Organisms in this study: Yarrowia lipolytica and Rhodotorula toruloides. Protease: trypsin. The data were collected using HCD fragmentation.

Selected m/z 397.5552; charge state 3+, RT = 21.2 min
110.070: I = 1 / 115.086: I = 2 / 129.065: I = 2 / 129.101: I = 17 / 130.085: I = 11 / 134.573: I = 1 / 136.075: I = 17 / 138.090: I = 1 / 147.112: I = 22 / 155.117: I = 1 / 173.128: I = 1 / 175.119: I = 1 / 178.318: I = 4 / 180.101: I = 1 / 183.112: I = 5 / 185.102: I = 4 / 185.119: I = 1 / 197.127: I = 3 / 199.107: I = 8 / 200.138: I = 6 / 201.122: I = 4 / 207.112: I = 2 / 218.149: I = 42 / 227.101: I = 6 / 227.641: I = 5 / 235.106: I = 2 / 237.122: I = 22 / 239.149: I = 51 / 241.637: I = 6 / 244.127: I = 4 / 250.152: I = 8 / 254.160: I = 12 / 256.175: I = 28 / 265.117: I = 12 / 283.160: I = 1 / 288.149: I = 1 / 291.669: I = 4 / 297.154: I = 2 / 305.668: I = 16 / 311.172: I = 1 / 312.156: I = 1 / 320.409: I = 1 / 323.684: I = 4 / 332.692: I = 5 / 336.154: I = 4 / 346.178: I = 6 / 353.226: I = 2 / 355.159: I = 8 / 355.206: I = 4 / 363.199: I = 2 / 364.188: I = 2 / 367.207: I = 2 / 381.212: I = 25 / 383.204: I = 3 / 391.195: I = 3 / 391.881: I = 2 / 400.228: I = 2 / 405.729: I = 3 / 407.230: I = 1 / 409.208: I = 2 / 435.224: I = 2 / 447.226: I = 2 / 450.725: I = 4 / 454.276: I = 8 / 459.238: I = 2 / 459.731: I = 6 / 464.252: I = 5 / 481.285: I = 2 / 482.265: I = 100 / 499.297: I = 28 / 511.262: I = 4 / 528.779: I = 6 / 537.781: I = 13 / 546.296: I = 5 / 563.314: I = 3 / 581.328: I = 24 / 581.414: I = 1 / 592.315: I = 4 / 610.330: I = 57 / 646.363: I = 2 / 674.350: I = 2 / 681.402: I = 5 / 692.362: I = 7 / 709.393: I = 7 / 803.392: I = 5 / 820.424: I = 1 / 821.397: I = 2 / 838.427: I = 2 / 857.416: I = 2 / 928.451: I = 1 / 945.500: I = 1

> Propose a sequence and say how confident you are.
1) VRPEQVTYAK (secure)

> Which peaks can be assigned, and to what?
{"129.101": "y1-H2O", "130.085": "y1-NH3", "136.075": "imm(Y)", "147.112": "y1", "199.107": "int PE-CO", "200.138": "y2-H2O", "201.122": "y2-NH3", "207.112": "int YA-CO", "218.149": "y2", "227.101": "int PE", "235.106": "int YA", "237.122": "int TY-CO", "239.149": "b2-NH3", "241.637": "b4^2", "254.160": "int RP", "256.175": "b2", "265.117": "int TY", "297.154": "b5-NH3^2", "305.668": "b5^2", "336.154": "int TYA", "353.226": "b3", "355.159": "int PEQ", "355.206": "b6^2", "363.199": "y3-H2O", "364.188": "y3-NH3", "381.212": "y3", "383.204": "int RPE", "391.881": "precursor-NH3^3", "405.729": "b7^2", "435.224": "int VTYA", "454.276": "a4", "459.238": "y8-H2O^2", "459.731": "y8-NH3^2", "464.252": "y4-H2O", "482.265": "b4", "511.262": "int RPEQ", "537.781": "y9-NH3^2", "546.296": "y9^2", "563.314": "y5-H2O", "581.328": "y5", "592.315": "b5-H2O", "610.330": "b5", "681.402": "a6", "692.362": "b6-NH3", "709.393": "b6", "820.424": "y7-H2O", "821.397": "y7-NH3", "838.427": "y7"}

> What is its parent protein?
Condensin complex subunit 2 (RHTO0S_29e01090g, A0A061BI72, Rhodotorula toruloides), residues 689 to 698 (not unique: other genes encoding it, 2).

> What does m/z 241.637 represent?
That peak, m/z 241.637, is b4^2: the first 4 residues (VRPE), charge 2+.

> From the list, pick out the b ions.
b2, b3, b4, b5, b6 and b7.